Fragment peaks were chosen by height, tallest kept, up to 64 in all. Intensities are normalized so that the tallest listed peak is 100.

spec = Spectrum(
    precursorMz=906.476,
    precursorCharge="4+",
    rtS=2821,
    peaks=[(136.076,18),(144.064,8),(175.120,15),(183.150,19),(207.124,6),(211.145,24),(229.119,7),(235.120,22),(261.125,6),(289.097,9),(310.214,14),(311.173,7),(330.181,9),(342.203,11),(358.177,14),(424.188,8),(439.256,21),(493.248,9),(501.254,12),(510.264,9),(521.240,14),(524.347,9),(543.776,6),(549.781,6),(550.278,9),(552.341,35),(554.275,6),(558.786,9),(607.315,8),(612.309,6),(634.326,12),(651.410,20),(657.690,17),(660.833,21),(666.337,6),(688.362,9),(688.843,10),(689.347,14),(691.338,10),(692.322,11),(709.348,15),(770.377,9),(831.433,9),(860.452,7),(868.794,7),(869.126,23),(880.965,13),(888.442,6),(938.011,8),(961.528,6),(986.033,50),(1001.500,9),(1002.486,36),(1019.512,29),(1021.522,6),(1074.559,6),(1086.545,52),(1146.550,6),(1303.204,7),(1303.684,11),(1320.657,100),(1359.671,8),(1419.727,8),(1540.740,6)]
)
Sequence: QC[+57.0215]IVAHPVNPPYYIPLVELVPHPETAPTTVDR
Match confidence: 99%
Could also be: -
PTMs: carbamidomethylation on C2 | Formula: C166H256N42O47S | Explained intensity: 86% | Cleavages seen: 18 of 31 | Source protein: Lambda-crystallin homolog (CRYL1, Q9Y2S2) | Protein positions: 140-171 | Species: Homo sapiens | Measured neutral mass: 3621.875 Da
Peak labels: 175.120 is y1, 688.362 is y6, 860.452 is y8, 1086.545 is y10, 543.776 is y10²⁺, 612.309 is y11²⁺, 1320.657 is y12, 660.833 is y12²⁺, 1419.727 is y13, 831.433 is y15²⁺, 880.965 is y16²⁺, 986.033 is y18²⁺, 657.690 is y18³⁺, 868.794 is y23³⁺, 289.097 is b2, 501.254 is b4, 709.348 is b6, 1019.512 is b9, 510.264 is b9²⁺, 558.786 is b10²⁺, 607.315 is b11²⁺, 688.843 is b12²⁺, 770.377 is b13²⁺, 554.275 is b5-H2O, 691.338 is b6-H2O, 692.322 is b6-NH3, 888.442 is b8-NH3, 1001.500 is b9-H2O, 1002.486 is b9-NH3, 549.781 is b10-H2O²⁺, 550.278 is b10-NH3²⁺, 183.150 is int(IP-CO), 207.124 is int(HP-CO), 211.145 is int(IP), 229.119 is int(VE), 235.120 is int(HP), 261.125 is int(PY), 310.214 is int(PLV), 311.173 is int(PVN), 342.203 is int(LVE), 358.177 is int(PPY), 424.188 is int(PYY), 439.256 is int(PLVE), 521.240 is int(PPYY), 552.341 is int(PLVEL), 634.326 is int(PPYYI), 651.410 is int(PLVELV), 136.076 is immonium Y, 689.347 is b12²⁺+i

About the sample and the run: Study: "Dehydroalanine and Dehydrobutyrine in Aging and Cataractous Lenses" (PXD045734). The sample was obtained from Homo sapiens. Protease: trypsin. MS instrument: Q Exactive | fragmentation: HCD.